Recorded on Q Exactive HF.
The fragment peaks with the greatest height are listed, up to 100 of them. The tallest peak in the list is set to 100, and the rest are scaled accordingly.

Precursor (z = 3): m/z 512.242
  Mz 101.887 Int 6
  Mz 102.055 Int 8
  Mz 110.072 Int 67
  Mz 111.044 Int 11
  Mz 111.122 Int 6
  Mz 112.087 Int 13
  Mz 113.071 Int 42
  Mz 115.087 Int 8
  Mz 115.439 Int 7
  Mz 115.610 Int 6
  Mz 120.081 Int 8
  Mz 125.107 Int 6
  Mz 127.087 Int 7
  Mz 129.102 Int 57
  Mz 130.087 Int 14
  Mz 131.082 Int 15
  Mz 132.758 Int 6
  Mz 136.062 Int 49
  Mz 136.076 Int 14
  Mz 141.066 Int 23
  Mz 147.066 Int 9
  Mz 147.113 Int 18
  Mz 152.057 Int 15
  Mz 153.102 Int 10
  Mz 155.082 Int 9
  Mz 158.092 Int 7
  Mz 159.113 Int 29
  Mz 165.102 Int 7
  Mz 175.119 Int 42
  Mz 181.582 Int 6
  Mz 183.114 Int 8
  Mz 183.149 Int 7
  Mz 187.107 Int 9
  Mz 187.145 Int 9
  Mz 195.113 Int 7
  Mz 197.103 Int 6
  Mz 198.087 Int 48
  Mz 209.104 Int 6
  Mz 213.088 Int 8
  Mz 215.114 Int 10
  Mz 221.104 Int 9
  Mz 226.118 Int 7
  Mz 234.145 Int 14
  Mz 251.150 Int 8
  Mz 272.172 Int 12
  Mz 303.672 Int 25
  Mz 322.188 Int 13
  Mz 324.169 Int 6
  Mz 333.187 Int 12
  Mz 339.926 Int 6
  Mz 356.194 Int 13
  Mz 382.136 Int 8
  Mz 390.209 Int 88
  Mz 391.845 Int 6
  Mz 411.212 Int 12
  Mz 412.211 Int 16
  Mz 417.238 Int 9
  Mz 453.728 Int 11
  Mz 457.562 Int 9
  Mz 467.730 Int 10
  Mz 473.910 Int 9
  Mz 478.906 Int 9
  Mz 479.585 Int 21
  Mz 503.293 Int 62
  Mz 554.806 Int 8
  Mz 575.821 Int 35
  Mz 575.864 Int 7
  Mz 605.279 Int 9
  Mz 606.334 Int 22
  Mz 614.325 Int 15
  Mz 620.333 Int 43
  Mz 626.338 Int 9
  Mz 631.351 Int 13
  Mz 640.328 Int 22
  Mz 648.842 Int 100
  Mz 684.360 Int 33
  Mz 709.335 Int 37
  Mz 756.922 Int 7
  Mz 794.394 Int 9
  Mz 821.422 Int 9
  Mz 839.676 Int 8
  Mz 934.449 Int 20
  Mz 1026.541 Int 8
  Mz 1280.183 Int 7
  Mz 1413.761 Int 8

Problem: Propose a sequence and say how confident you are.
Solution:
1. S[+79.9663]AGGRPGSGPQLGTGR, 99%

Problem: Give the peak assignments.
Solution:
| m/z | ion |
|---|---|
| 648.84 | y14++ |
| 390.21 | y4 |
| 503.29 | y5 |
| 198.09 | b3-H3PO4 |
| 620.33 | y13++ |
| 175.12 | y1 |
| 709.34 | b9-H3PO4 |
| 684.36 | y15++ |
| 141.07 | b2-H3PO4 |
| 640.33 | y14-NH3++ |
| 479.59 | prec-H3PO4+++ |
| 934.45 | b11-H3PO4 |
| 614.33 | y6-NH3 |
| 631.35 | y6 |
| 112.09 | R-NH3 immonium |
| 356.19 | y7-NH3++ |
| 333.19 | y3 |
| 411.21 | b5-H3PO4 |
| 467.73 | b11-H3PO4++ |
| 215.11 | y2-NH3 |
| 155.08 | int PG |
| 1026.54 | y11 |
| 158.09 | y1-NH3 |
| 127.09 | int PG-CO |
| 226.12 | int PQ |